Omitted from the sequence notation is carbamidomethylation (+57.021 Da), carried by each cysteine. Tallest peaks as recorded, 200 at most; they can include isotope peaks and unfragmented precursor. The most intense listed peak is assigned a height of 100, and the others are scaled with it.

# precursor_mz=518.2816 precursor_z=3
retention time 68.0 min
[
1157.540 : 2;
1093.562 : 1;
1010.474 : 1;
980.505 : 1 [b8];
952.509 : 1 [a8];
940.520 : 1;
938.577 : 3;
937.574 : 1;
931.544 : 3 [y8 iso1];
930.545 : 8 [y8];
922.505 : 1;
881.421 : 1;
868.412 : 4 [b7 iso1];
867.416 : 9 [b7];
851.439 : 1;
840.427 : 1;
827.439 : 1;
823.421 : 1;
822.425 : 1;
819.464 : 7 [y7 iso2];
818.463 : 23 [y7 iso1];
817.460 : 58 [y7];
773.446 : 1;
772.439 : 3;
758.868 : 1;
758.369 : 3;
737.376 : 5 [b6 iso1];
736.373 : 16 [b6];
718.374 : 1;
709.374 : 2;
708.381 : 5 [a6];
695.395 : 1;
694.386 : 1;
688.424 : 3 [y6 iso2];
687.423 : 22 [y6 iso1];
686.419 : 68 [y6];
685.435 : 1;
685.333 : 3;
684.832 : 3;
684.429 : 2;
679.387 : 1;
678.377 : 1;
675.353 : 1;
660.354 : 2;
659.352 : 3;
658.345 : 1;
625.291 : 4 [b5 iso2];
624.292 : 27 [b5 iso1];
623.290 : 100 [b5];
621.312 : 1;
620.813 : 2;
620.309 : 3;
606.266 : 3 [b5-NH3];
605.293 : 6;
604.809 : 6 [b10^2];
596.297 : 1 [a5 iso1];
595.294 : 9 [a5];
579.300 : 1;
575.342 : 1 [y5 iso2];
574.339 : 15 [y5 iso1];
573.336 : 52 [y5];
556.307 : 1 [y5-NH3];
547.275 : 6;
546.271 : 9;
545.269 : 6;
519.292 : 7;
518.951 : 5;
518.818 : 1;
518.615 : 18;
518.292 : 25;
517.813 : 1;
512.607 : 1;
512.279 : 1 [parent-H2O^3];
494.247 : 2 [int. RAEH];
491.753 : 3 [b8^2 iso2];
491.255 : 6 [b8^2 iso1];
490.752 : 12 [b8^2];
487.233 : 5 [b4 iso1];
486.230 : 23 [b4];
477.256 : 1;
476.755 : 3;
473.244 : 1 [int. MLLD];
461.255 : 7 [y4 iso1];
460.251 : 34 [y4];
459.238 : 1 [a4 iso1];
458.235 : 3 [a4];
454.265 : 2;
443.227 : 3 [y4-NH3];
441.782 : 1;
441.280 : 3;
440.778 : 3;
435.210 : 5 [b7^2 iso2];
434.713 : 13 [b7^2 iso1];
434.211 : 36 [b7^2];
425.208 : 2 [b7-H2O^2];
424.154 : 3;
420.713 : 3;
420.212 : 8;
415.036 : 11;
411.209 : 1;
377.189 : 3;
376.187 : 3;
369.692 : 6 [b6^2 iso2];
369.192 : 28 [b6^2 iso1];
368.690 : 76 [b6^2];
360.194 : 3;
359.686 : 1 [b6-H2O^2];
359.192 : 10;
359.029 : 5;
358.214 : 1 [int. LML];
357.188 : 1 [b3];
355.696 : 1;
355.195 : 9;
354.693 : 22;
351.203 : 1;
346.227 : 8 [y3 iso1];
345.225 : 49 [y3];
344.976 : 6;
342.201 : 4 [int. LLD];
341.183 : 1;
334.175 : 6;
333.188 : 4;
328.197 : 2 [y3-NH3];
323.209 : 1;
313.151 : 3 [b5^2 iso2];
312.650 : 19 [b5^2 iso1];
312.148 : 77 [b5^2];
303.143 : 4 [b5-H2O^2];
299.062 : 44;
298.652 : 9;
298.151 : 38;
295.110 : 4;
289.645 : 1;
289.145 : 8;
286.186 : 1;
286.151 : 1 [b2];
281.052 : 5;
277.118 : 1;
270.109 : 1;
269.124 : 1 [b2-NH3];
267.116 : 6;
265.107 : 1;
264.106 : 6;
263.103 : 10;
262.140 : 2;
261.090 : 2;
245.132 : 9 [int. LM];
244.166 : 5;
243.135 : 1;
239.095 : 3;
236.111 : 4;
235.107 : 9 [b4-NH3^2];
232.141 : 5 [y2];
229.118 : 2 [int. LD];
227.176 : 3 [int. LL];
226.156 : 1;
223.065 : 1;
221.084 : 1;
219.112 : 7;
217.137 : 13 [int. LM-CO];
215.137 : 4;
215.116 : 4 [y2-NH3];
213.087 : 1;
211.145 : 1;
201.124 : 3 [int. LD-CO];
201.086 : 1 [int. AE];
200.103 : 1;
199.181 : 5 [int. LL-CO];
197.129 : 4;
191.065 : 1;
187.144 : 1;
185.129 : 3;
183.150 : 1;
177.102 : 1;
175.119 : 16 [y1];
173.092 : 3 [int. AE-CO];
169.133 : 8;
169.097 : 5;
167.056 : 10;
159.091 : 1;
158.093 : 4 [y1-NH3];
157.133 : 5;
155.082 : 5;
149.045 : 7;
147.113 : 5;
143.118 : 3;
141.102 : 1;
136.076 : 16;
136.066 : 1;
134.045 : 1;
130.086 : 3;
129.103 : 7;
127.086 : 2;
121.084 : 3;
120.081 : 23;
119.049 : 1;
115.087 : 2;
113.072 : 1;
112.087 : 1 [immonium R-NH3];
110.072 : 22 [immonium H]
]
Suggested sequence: ERAEHLMLLDLGR
Match confidence: 98%
Backbone bonds with an ion: 11 of 12
Observed mass: 1551.823 Da
Order taken from the database: E1-R2
Probable second peptide in the scan: DFLLPDGTR, 2+, precursor 517.27. Ions: b2 263.10, y3 333.19, b3 376.19, y5 545.27, b7 758.37

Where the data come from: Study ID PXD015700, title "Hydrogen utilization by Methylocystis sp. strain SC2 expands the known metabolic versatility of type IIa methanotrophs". Species of origin: Methylocystis hydrogenophila. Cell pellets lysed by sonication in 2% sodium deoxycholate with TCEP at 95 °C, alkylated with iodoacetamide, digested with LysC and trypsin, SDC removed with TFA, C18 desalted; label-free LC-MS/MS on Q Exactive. The protein sample was treated with trypsin for digestion. The spectra were recorded on Q Exactive.